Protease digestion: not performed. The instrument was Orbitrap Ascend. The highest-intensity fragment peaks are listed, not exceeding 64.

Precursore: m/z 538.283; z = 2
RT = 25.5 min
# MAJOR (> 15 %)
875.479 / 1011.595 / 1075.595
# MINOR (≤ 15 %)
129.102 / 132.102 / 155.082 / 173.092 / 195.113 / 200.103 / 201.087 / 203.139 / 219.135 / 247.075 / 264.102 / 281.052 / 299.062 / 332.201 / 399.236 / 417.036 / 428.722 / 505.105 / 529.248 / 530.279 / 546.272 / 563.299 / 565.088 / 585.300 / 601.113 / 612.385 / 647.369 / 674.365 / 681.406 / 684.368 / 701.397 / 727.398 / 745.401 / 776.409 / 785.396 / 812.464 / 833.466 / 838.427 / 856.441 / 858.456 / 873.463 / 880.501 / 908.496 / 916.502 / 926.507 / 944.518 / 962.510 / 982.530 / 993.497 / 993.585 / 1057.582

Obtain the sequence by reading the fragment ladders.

At charge 2+, a precursor m/z of 538.283 gives a neutral mass of 1074.551 Da.

We read the y series from the C-terminus, starting from water plus a proton (19.018):
y2 264.102: +245.084 = a gap (could be M + N, in either order)
y? 647.369: +383.267 = an open gap
y? 776.409: +129.040 = E
y? 875.479: +99.070 = V
MH+ exceeds the last y ion by 200.08, corresponding to a gap (could be A + E, or C + P, in either order)

b series (read from the N-terminus; start 1.007, a proton):
b2 201.087: +200.080 = a gap (could be A + E, or C + P, in either order)
b? 585.300: +384.213 = an open gap
b? 684.368: +99.068 = V
b? 812.464: +128.096 = K
b? 926.507: +114.043 = N
Mass difference, last b ion to MH+ minus H2O: 131.04 = M

Joining the ladders at b 585.300 and y 647.369: 156.10 = R

That gives <gap 200.080>VERVKNM; these steps do not settle the rest.

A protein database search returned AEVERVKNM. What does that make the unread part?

Gap 200.080 -> AE (200.080)
The whole peptide comes to 1074.549 Da, against 1074.551 measured.

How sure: 99%
Fragment ions:
ion	m/z
a2	173.092
b2	201.087
y2-NH3	247.075
y2	264.102
b5	585.300
y5	647.369
b6	684.368
y6	776.409
b7	812.464
y7-NH3	858.456
y7	875.479
b8-H2O	908.496
b8	926.507